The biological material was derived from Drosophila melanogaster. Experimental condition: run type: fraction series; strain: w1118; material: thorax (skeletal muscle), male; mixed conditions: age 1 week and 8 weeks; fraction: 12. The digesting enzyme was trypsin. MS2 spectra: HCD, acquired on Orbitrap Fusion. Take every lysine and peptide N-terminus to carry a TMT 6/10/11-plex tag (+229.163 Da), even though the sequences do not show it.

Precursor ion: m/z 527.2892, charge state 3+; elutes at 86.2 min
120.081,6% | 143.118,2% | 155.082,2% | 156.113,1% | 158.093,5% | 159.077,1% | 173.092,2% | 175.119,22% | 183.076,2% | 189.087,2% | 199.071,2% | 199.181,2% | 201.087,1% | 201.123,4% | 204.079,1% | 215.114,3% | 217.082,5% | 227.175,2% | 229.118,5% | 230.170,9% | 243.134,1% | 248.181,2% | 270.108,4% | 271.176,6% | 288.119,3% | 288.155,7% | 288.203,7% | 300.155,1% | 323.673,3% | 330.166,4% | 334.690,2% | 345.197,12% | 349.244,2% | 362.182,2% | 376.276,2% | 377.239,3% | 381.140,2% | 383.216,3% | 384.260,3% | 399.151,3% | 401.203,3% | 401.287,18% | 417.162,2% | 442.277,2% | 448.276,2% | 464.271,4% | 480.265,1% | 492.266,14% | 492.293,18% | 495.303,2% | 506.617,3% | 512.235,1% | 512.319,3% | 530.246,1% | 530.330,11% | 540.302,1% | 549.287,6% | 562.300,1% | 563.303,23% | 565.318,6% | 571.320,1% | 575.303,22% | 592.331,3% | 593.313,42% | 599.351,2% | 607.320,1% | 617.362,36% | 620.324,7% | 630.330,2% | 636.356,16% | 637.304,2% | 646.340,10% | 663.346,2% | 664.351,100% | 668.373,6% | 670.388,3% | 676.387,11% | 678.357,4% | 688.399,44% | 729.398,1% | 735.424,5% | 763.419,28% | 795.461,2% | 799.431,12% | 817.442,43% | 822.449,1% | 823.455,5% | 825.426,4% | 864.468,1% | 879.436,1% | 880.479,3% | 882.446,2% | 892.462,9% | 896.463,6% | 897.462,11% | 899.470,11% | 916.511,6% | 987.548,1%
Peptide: DFTAVEASELIR
Confidence: 99%
Modified residues: only the fixed ones; Chemical formula: C67[13C]4H115N16[15N]O23; Calculated mass: 1578.8456 Da; Mass error: +0.1 ppm; Backbone bonds with an ion: 11 of 11; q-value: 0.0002; Species: Drosophila melanogaster; Neutral mass: 1578.846 Da
Identified fragments: y1 at 175.119, y2 at 288.203, y3 at 401.287, y4 at 530.330, y5 at 617.362, y6 at 688.399, y7 at 817.442, y8 at 916.511, y9 at 987.548, b1 at 345.197, b2 at 492.266, b3 at 593.313, b4 at 664.351, b5 at 763.419, b6 at 892.462, y1-NH3 at 158.093, y2-NH3 at 271.176, y3-NH3 at 384.260, y4-H2O at 512.319, y5-H2O at 599.351, y6-H2O at 670.388, y7-H2O at 799.431, b3-H2O at 575.303, b4-H2O at 646.340, a2 at 464.271, a3 at 565.318, a4 at 636.356, a5 at 735.424, a6 at 864.468, internal TA-H2O at 155.082, internal AS at 159.077, internal TA at 173.092, internal EA-H2O at 183.076, internal SE-CO at 189.087, internal SE-H2O at 199.071, internal LI-CO at 199.181, internal EA at 201.087, internal VE-CO at 201.123, internal SE at 217.082, internal LI at 227.175, internal VE at 229.118, internal EL at 243.134, internal EAS-H2O at 270.108, internal EAS at 288.119, internal AVE at 300.155, internal SEL at 330.166, internal TAVE at 401.203, internal EASE at 417.162, F immonium at 120.081, whole tag at 230.170